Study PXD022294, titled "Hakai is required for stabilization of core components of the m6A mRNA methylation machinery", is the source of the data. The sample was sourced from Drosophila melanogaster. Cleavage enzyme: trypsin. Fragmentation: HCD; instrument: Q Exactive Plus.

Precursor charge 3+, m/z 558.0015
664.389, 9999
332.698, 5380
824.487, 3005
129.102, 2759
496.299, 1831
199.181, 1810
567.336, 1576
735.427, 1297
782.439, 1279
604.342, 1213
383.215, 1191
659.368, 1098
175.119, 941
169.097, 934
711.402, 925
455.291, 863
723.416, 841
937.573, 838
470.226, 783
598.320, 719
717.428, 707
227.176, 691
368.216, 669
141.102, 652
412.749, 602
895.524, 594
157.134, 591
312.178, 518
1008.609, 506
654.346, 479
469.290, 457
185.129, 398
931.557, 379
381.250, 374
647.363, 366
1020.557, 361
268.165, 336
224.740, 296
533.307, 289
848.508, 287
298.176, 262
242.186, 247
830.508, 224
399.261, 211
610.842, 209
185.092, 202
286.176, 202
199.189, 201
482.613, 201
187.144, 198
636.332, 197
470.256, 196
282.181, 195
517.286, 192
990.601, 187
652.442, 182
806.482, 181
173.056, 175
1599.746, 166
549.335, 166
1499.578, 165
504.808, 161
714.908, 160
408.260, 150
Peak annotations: {"y1": 175.119, "y2": 312.178, "y3": 383.215, "y4": 496.299, "y5": 567.336, "y6": 664.389, "y6^2+": 332.698, "y7": 735.427, "y7^2+": 368.216, "y8": 848.508, "y10": 1020.557, "y12^2+": 610.842, "y13^2+": 659.368, "y14^2+": 723.416, "y14^3+": 482.613, "b2": 227.176, "b6": 652.442, "b8": 824.487, "b8^2+": 412.749, "b9": 937.573, "b9^2+": 469.290, "b10": 1008.609, "b10^2+": 504.808, "y6-NH3": 647.363, "y14-NH3^2+": 714.908, "b8-H2O": 806.482, "b10-H2O": 990.601, "a2": 199.181, "int(AP-CO)": 141.102, "int(AP)": 169.097, "int(GD)": 173.056, "int(PS)": 185.092, "int(IK)": 242.186, "int(LAP)": 282.181, "int(PSI)": 298.176, "int(PSIGD)": 470.226}
Sequence: LIKPSIGDLAPALAHR
Confidence: 99%
Calculated mass: 1670.9832 Da
Precursor error: -0.3 ppm
Explained intensity: 73%
Backbone bonds with an ion: 12 of 15
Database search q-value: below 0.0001
Observed mass: 1670.983 Da
Likely co-fragmented peptide: ALTLIAASSLR (2+), giving b2 185.129, b3 286.176, b4 399.261, y5 533.307, y6 604.342, y7 717.428, y8 830.508, y9 931.557